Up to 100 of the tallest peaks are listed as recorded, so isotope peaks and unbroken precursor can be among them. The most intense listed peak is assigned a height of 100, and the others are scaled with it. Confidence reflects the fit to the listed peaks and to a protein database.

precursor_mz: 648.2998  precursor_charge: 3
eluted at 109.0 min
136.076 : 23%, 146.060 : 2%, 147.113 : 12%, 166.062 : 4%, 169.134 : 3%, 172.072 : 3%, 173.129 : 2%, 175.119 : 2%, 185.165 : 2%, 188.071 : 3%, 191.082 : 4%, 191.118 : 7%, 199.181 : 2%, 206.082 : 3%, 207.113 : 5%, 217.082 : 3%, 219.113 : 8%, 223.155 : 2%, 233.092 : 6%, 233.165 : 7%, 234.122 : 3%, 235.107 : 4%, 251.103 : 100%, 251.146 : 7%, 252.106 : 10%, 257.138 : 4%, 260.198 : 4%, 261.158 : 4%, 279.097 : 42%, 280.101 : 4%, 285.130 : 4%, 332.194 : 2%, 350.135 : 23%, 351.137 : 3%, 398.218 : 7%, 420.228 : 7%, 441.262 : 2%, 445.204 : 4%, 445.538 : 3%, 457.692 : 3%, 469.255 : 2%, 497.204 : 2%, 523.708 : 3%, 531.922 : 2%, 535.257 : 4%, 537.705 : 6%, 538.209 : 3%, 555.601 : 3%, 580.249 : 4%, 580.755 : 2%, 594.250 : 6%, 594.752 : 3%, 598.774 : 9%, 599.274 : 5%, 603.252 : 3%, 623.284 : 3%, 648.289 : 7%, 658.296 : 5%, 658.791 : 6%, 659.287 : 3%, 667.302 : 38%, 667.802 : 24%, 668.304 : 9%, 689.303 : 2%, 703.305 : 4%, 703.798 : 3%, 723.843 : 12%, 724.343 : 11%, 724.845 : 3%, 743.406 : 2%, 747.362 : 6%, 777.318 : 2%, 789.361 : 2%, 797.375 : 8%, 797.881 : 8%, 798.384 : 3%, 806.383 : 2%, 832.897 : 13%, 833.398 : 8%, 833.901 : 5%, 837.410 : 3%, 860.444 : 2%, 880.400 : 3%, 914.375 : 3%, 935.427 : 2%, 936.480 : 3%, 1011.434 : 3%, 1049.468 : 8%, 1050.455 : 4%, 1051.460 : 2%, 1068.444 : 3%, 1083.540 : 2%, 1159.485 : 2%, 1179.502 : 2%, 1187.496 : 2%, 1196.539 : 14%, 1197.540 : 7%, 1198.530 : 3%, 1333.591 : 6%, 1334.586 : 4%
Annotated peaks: 147.113 [y_1] | 260.198 [y_2] | 420.228 [y_3] | 535.257 [y_4] | 806.383 [y_6] | 935.427 [y_7] | 1049.468 [y_8] | 1196.539 [y_9] | 598.774 [y_9 2+] | 1333.591 [y_10] | 667.302 [y_10 2+] | 723.843 [y_11 2+] | 797.375 [y_12 2+] | 531.922 [y_12 3+] | 832.897 [y_13 2+] | 555.601 [y_13 3+] | 279.097 [b_2] | 350.135 [b_3] | 497.204 [b_4] | 789.361 [y_6-NH3] | 1179.502 [y_9-NH3] | 658.296 [y_10-H2O 2+] | 658.791 [y_10-NH3 2+] | 251.103 [a_2] | 191.118 [int. AF-CO] | 207.113 [int. YA-CO] | 219.113 [int. AF] | 235.107 [int. YA] | 398.218 [int. FIH] | 469.255 [int. AFIH] | 136.076 [immonium Y] | 252.106 [a_2 13C] | 280.101 [b_2 13C] | 351.137 [b_3 13C] | 599.274 [y_9 2+ 13C] | 659.287 [y_10-NH3 2+ 13C] | 667.802 [y_10 2+ 13C] | 668.304 [y_10 2+ 13C2] | 724.343 [y_11 2+ 13C] | 724.845 [y_11 2+ 13C2] | 797.881 [y_12 2+ 13C] | 798.384 [y_12 2+ 13C2] | 833.398 [y_13 2+ 13C] | 833.901 [y_13 2+ 13C2] | 1197.540 [y_9 13C] | 1334.586 [y_10 13C]
Best match: DYAFIHFNERDDC(+57.02)LK
Probability: 99%
Other candidates: nothing close
PTMs: carbamidomethylation on C13
Formula: C86H123N23O27S
Precursor mass error: +4.9 ppm
Matched intensity: 74%
Backbone bonds with an ion: 12 of 14
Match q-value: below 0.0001
Residues the ladder does not order: D1-Y2, R10-D11
Likely interfering peptide: IEEHNTLVFIVSNDANK [z=3] - 261.158 [y_2] | 332.194 [y_3] | 747.362 [y_7] | 837.410 [b_7] | 860.444 [y_8] | 936.480 [b_8]

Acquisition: Species listed for the study: Caenorhabditis elegans and Homo sapiens. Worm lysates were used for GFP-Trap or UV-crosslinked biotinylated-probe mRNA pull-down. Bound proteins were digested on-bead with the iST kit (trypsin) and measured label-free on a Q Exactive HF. The protease used was trypsin. Acquired on Q Exactive HF with HCD.